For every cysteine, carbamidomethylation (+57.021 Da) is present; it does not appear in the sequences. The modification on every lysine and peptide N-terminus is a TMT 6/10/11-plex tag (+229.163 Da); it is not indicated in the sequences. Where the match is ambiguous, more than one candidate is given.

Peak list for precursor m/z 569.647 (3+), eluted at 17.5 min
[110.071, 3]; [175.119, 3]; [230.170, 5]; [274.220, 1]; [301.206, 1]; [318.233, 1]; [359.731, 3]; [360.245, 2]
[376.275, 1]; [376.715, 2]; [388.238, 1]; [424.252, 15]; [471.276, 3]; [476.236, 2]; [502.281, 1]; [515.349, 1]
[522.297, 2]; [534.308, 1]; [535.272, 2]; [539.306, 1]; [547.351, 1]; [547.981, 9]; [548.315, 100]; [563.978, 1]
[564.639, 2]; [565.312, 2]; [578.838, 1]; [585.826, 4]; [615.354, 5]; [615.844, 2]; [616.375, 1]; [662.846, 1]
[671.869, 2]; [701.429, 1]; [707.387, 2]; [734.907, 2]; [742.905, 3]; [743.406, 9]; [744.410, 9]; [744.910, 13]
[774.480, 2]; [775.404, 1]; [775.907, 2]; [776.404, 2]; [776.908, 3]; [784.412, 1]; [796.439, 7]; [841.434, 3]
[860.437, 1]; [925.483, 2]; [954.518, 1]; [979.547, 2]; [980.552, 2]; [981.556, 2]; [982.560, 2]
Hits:
1. ASM[+15.9949]PLDEWKR, probable, 90%
PTMs: oxidation on M3
Monoisotopic mass: 1705.9227 Da
Cleavages seen: 6 of 9
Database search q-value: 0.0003
From protein: Elongation factor 1-gamma-like protein (CTHT_0067860, G0SGX0)
Position in protein: 263-272
Precursor neutral mass: 1705.919 Da
What each peak is:
m/z 175.12: y1
m/z 230.17: intact tag
m/z 301.21: b1
m/z 359.73: y3^2+
m/z 360.25: a2
m/z 388.24: b2
m/z 424.25: y4^2+
m/z 471.28: b3-CH4SO
m/z 515.35: y2-NH3
m/z 535.27: b3
m/z 548.32: parent-CH4SO^3+
m/z 701.43: y3-NH3
m/z 796.44: b6-CH4SO
m/z 860.44: b6
m/z 925.48: b7-CH4SO

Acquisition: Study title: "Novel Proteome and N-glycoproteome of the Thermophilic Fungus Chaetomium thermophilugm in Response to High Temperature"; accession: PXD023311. The biological material was derived from Thermochaetoides thermophila. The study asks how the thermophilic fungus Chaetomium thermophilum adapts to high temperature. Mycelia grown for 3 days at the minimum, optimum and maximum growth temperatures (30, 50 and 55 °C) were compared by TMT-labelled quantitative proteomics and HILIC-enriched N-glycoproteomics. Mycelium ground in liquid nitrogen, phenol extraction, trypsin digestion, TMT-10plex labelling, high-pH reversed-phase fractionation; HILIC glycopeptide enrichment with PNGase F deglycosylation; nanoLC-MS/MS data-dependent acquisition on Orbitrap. Experimental condition: strain: CGMCC 3.17990; material: mycelium; medium: CCM medium; time: 3 days growth; temperature: 30, 50 and 55 °C mixed in one TMT set; fraction: 7. Digestion was done with trypsin. The measurements used Q Exactive Plus as the mass spectrometer and HCD for fragmentation.